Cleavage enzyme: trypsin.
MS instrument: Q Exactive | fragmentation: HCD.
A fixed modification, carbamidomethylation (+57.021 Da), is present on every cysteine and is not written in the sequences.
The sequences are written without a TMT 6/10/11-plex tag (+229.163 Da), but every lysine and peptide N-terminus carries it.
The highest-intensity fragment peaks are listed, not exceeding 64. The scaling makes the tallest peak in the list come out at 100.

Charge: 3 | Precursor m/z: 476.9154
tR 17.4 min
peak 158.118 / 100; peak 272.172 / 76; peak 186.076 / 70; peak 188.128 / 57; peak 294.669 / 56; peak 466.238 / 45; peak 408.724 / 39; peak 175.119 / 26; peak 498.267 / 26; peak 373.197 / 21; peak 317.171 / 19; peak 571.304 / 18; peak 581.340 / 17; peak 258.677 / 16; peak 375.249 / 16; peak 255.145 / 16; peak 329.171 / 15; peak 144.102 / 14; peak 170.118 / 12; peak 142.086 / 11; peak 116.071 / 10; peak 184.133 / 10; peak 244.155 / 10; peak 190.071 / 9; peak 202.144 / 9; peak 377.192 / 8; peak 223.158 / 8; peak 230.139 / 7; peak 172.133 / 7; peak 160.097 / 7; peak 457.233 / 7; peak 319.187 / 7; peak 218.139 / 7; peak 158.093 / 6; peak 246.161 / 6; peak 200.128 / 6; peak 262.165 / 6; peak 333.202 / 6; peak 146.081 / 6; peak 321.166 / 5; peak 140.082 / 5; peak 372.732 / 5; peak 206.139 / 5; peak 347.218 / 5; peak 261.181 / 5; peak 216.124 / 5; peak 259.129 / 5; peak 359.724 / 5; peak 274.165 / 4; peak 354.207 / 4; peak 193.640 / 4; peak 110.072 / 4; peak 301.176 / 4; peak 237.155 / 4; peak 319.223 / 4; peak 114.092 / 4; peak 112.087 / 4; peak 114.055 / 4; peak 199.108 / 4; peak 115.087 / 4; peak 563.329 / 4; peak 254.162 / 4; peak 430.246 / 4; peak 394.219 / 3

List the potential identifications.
{"RSDLDDPEPR": 0.99}

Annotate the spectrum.
y1	175.119
y2	272.172
y4	498.267
b1^2	193.640
b2^2	237.155
b3^2	294.669
b5^2	408.724
b6^2	466.238
y1-NH3	158.093
y2-H2O	254.162
y2-NH3	255.145
b3-NH3	571.304
b6-H2O^2	457.233
Imm-R-NH3	112.087

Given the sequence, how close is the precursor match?
Theory gives m/z 476.9142; the error is then +2.5 ppm.

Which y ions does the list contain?
y1, y2 and y4.

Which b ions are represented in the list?
b1, b2, b3, b5 and b6.